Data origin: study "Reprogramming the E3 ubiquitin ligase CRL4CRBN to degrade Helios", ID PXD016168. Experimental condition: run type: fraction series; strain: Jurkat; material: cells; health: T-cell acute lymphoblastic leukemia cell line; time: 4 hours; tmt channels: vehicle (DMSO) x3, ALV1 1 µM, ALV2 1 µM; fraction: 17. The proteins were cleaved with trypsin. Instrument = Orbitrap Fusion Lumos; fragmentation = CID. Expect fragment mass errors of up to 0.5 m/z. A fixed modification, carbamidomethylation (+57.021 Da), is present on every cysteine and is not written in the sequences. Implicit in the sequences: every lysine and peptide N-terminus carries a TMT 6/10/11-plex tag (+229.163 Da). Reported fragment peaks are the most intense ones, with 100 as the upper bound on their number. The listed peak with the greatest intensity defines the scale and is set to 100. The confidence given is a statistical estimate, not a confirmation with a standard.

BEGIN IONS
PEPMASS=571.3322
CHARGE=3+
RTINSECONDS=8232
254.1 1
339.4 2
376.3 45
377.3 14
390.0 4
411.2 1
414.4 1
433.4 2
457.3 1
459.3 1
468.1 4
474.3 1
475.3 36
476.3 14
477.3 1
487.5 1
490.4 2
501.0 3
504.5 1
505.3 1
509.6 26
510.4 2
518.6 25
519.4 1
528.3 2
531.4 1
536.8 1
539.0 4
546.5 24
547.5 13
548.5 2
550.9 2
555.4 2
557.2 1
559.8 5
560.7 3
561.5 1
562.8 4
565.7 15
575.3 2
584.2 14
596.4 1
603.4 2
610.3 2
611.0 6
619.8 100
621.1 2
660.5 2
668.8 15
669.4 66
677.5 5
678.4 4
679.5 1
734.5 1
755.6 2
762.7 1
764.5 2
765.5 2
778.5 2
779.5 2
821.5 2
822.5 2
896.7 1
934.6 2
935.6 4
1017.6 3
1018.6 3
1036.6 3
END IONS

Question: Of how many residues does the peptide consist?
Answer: Residue count: 13.

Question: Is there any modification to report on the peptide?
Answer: No, none to report.

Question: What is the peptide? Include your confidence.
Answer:
#1 TGATGFGLTMAVK - 0.99

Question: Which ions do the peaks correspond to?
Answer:
mz,ion
376.3,y1+ +K
475.3,y2+ +V
546.5,y3+ +A
677.5,y4+ +M
339.4,y4++
778.5,y5+ +T
764.5,b6+
821.5,b7+ +G
934.6,b8+ +L
518.6,b9++ +T
584.2,b10++ +M
619.8,b11++ +A
668.8,b12++ +V
1017.6,b9-H2O+
509.6,b9-H2O++
565.7,p-H2O+++
377.3,y1+ iso1
476.3,y2+ iso1